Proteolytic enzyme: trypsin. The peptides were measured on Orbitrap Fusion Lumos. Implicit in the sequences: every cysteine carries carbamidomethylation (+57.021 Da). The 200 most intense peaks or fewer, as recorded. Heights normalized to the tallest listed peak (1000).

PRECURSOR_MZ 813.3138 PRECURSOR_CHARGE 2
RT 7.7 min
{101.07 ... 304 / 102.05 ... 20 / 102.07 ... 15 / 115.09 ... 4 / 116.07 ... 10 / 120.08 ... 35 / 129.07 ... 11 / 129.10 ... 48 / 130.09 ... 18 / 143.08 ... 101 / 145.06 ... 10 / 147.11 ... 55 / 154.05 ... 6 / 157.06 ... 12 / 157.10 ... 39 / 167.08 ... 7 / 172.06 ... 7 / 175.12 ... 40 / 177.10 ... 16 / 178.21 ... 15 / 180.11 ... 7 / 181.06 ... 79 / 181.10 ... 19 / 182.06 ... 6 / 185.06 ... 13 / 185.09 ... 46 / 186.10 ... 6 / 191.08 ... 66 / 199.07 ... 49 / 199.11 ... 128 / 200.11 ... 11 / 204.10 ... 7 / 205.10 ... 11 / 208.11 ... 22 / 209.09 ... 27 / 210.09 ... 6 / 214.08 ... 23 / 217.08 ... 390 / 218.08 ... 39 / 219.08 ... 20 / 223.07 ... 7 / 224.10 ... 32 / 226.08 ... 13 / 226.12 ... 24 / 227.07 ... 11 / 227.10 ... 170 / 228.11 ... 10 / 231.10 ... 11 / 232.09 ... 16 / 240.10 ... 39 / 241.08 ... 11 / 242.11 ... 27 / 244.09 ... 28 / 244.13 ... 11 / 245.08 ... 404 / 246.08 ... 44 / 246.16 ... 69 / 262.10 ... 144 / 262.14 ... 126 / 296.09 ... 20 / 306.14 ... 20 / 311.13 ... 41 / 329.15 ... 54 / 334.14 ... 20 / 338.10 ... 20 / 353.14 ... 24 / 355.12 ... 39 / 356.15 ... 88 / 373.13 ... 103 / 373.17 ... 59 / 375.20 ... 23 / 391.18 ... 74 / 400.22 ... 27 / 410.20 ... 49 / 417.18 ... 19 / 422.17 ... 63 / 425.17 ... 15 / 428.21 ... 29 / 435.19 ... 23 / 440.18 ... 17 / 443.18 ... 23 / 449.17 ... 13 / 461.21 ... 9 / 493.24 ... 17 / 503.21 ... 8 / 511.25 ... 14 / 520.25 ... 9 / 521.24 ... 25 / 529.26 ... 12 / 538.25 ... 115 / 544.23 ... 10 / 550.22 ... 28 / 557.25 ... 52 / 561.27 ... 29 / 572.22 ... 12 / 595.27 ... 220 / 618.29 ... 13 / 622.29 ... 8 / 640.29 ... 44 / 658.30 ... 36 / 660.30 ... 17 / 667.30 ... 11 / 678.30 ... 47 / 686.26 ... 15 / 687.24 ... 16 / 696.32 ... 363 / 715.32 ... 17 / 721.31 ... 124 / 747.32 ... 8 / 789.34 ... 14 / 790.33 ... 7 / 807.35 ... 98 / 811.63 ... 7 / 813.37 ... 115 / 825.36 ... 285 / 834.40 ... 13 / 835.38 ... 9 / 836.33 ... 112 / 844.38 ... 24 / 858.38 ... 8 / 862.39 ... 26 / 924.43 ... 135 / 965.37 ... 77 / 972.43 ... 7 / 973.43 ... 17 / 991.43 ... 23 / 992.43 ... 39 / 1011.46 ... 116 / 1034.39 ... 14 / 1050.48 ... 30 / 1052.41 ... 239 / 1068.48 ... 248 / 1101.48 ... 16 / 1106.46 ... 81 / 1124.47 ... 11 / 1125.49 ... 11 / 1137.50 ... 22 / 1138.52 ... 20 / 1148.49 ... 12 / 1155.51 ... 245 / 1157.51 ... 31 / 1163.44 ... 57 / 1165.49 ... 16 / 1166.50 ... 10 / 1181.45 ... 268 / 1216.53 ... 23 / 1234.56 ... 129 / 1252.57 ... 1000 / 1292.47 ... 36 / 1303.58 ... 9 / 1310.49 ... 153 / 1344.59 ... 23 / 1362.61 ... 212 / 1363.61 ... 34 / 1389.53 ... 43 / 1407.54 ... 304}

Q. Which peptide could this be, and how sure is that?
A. SMPEESEDCWEAR (prob. 0.99)

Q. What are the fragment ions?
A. 102.05: imm(E) | 175.12: y1 | 191.08: a2 | 219.08: b2 | 246.16: y2 | 375.20: y3 | 561.27: y4 | 721.31: y5 | 836.33: y6 | 965.37: y7 | 1034.39: y8-H2O | 1052.41: y8 | 1163.44: y9-H2O | 1181.45: y9 | 1292.47: y10-H2O | 1310.49: y10 | 1389.53: y11-H2O | 1407.54: y11

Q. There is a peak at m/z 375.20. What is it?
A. m/z 375.20, ion y3, the last 3 residues (EAR), charge 1+.